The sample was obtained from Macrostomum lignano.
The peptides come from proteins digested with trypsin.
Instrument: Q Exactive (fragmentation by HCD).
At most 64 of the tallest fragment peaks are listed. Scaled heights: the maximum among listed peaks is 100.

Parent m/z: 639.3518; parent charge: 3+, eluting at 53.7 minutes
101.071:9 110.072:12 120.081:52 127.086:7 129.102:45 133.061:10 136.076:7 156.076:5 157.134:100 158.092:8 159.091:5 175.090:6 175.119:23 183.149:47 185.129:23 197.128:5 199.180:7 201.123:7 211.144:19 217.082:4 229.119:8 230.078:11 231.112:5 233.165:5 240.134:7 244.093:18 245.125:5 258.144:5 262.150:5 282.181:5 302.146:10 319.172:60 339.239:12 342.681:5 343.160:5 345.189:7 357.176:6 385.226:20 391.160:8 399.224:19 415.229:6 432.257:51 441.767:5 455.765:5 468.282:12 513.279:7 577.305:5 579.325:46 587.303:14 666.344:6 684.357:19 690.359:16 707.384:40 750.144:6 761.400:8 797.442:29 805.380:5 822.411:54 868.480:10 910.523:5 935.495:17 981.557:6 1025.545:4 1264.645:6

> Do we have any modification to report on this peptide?
No modification to report.

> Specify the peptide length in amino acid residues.
A total of 17 residues.

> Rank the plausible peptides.
ALPIKESEIIDQFLGSR - 0.99

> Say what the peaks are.
101.07 -> Imm-Q | 120.08 -> Imm-F | 157.13 -> a2 | 158.09 -> y1-NH3 | 175.12 -> y1 | 183.15 -> int(LP-CO) | 185.13 -> b2 | 201.12 -> int(ID-CO) | 211.14 -> int(LP) | 217.08 -> int(ES) | 229.12 -> int(ID) | 240.13 -> int(KE-H2O) | 244.09 -> int(DQ) | 245.13 -> y2-NH3 | 258.14 -> int(KE) | 262.15 -> y2 | 282.18 -> b3 | 302.15 -> y3-NH3 | 319.17 -> y3 | 339.24 -> int(PIK) | 345.19 -> y6-H2O++ | 357.18 -> int(IDQ) | 391.16 -> int(DQF) | 415.23 -> y4-NH3 | 432.26 -> y4 | 468.28 -> int(PIKE) | 579.33 -> y5 | 684.36 -> int(PIKESE) | 690.36 -> y6-NH3 | 707.38 -> y6 | 761.40 -> y13++ | 805.38 -> y7-NH3 | 822.41 -> y7 | 868.48 -> b8 | 935.50 -> y8 | 981.56 -> b9 | 1264.65 -> y11

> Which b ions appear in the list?
b2, b3, b8 and b9.

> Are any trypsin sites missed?
1 left uncut: after K5.

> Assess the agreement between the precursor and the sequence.
A theoretical m/z of 639.3544 puts the error at -4.1 ppm.